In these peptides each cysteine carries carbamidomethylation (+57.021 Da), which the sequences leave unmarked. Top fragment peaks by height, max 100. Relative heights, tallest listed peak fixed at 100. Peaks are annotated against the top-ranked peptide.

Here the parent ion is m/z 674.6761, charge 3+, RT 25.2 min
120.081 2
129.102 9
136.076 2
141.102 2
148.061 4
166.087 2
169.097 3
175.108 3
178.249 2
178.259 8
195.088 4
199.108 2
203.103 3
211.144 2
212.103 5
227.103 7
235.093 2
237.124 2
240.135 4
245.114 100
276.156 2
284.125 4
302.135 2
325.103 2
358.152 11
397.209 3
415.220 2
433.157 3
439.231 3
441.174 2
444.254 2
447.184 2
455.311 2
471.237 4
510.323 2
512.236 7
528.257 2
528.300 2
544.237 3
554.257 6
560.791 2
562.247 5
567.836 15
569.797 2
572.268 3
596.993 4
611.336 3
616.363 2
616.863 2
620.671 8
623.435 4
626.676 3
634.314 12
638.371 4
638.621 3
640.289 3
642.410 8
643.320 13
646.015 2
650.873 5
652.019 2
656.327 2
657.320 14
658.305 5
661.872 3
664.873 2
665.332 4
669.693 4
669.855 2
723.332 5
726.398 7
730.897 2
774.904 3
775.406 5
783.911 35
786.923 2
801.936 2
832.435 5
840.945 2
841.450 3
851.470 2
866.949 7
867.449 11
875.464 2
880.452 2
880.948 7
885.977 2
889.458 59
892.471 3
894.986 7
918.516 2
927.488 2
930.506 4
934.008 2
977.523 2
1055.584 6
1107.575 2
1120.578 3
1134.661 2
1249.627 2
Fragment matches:
148.061	y1 +E
245.114	y2 +P
203.103	b2 +TT
433.157	b4 +DD
927.488	b8
1055.584	b9 +K
528.300	b9++
669.855	b12++ +PGE
726.398	b13++ +I
783.911	b14++ +D
832.435	b15++ +P
889.458	b16++ +N
227.103	y2-H2O
786.923	y14-NH3++
774.904	b14-H2O++
880.452	b16-H2O++
880.948	b16-NH3++
175.108	a2
212.103	internal PN
284.125	internal PGE
397.209	internal PGEI
512.236	internal PGEID
623.435	internal PRKLK
775.406	b14-H2O++ isotope
Top hit: TTDDPRKLKPGEIDPNPE (prob. 99%)
Molecular formula: C86H140N24O32 | Precursor error: -0.0 ppm | Cleavages seen: 10 of 17 | Observed mass: 2021.006 Da | Order taken from the database: P5-L8, P10-E12

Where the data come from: The specimen is from Homo sapiens. Sample details: material: cell lysate affinity pull-down; extract: anti-HA pull-down. For digestion, Glu-C was used. Mass spectrometer Orbitrap Fusion Lumos, fragmentation HCD.